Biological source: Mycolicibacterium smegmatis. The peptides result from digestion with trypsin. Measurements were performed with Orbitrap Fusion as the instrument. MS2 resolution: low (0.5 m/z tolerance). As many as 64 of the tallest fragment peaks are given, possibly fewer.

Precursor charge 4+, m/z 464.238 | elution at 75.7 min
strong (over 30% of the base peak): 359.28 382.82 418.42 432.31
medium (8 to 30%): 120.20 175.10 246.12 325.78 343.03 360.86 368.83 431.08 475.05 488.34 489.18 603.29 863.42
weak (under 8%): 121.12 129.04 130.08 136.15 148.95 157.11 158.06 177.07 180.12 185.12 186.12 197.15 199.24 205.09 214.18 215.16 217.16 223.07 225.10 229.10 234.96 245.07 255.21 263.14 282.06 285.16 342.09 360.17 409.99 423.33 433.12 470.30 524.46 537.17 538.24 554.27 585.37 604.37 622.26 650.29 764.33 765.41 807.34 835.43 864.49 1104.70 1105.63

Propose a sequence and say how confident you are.
HFDHLNVIAGFDELAR, probability 99%

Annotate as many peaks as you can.
mz,ion
120.20,imm F
157.11,y1-H2O
158.06,y1-NH3
175.10,y1
180.12,y3++
229.10,y2-NH3
246.12,y2
285.16,b2
325.78,b5++
359.28,y3
360.17,y3 iso1
368.83,b10+++
382.82,b6++
432.31,b7++
470.30,y4-H2O
488.34,y4
524.46,b9++
537.17,b4
538.24,b4 iso1
585.37,y5-H2O
603.29,y5
604.37,y5 iso1
622.26,a5
650.29,b5
764.33,b6
765.41,b6 iso1
807.34,y7
835.43,a7
863.42,b7
864.49,b7 iso1

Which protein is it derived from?
Luciferase-like oxidoreductase (MSMEI_3535, I7FMR4), residues 195 to 210.

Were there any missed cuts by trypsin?
There are none.